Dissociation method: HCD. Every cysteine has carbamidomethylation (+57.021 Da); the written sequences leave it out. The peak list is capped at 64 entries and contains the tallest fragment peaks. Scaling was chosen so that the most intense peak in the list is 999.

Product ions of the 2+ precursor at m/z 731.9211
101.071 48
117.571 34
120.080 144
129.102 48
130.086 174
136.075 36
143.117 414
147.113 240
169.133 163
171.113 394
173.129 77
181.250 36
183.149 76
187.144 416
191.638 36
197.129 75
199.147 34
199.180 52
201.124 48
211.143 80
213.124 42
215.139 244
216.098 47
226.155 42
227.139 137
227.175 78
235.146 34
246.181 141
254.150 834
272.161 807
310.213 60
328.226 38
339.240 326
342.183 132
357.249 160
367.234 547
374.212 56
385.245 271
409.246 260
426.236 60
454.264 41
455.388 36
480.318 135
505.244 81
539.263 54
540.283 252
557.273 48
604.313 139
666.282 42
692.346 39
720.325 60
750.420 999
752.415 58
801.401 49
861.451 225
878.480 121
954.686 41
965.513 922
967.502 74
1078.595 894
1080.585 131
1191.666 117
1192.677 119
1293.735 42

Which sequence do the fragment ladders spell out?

The precursor ion at m/z 731.9211 carries charge 2+, so its neutral mass is 1461.828 Da.

y series, read from the C-terminus, beginning at water plus a proton (19.018):
y1 147.113: +128.095 = K
y2 246.181: +99.068 = V
y3 409.246: +163.065 = Y
y4 540.283: +131.037 = M
y6 750.420: +210.137 = perhaps L/I + P (order unknown)
y7 878.480: +128.060 = Q
y8 965.513: +87.033 = S
y9 1078.595: +113.082 = L/I
What remains between the final y ion and the whole peptide (MH+)? 384.24 = a gap of unknown composition

The b series is read from the N-terminus and starts from a proton (1.007):
b2 171.113: +170.106 = perhaps A + V, or G + L/I (order unknown)
b3 272.161: +101.048 = T
b4 385.245: +113.084 = L/I

Putting the steps together: [170.106]TLLSQ[210.137]MYVK. This is not a full sequence. L is written for L/I.

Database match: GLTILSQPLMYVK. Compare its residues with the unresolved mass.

170.106: GL, 170.106 by calculation
210.137: PL, 210.137 by calculation
Its calculated mass is 1461.827 Da, and the precursor gives 1461.828.

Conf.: 0.99
Fragment ions: 101.071 = imm Q; 129.102 = y1-H2O; 130.086 = y1-NH3; 136.075 = imm Y; 143.117 = a2; 147.113 = y1; 171.113 = b2; 173.129 = int LS-CO; 183.149 = int PL-CO; 187.144 = int LT-CO; 197.129 = int LT-H2O; 199.180 = int IL-CO; 201.124 = int LS; 211.143 = int PL; 215.139 = int LT; 216.098 = int SQ; 227.175 = int IL; 246.181 = y2; 254.150 = b3-H2O; 272.161 = b3; 310.213 = int LTI-H2O; 328.226 = int LTI; 342.183 = int PLM; 357.249 = a4; 367.234 = b4-H2O; 385.245 = b4; 409.246 = y3; 426.236 = int LSQP; 480.318 = b5-H2O; 505.244 = int PLMY; 540.283 = y4; 604.313 = int PLMYV; 750.420 = y6; 861.451 = y7-NH3; 878.480 = y7; 965.513 = y8; 1078.595 = y9